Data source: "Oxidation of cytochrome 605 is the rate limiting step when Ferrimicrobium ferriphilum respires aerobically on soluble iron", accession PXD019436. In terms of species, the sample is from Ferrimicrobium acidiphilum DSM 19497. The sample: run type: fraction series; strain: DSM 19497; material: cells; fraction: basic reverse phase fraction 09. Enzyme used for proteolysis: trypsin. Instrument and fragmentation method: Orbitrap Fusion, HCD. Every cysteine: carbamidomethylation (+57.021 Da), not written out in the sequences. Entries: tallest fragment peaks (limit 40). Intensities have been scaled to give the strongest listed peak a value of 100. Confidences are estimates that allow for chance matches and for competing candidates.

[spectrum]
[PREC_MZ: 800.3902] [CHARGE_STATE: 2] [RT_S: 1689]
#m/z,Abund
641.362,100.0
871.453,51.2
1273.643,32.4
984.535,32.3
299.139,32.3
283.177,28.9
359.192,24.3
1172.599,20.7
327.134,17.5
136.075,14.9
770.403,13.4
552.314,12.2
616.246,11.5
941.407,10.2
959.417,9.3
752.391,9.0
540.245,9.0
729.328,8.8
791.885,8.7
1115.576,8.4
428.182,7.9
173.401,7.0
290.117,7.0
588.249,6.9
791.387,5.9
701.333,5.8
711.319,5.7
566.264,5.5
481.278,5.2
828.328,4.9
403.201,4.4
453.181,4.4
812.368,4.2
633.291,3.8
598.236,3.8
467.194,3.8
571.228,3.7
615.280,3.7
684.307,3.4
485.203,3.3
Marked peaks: 359.19 = y(4), 641.36 = y(7) +PGK, 770.40 = y(8) +E, 871.45 = y(9) +T, 984.54 = y(10) +I, 1115.58 = y(11) +M, 1172.60 = y(12) +G, 1273.64 = y(13) +T, 327.13 = b(2) +YY, 428.18 = b(3) +T, 485.20 = b(4) +G, 616.25 = b(5) +M, 729.33 = b(6) +I, 959.42 = b(8) +TE, 752.39 = y(8)-H2O, 467.19 = b(4)-H2O, 598.24 = b(5)-H2O, 711.32 = b(6)-H2O, 812.37 = b(7)-H2O, 941.41 = b(8)-H2O, 299.14 = a(2), 588.25 = a(5), 701.33 = a(6), 791.39 = p-H2O++, 283.18 = internal-PGK, 290.12 = internal-TGM, 403.20 = internal-TGMI, 453.18 = internal-YTGM, 481.28 = internal-PGKPT, 552.31 = internal-PGKPTA, 136.08 = immonium Y, 791.89 = p-H2O++ iso1
Possible identities:
* YYTGMITEPGKPTAA	very high
PTMs: none | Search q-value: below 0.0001 | From protein: Receptor family ligand binding region (FEAC_17160, A0A0D8FU55) | Order taken from the database: P9-K11, P12-A15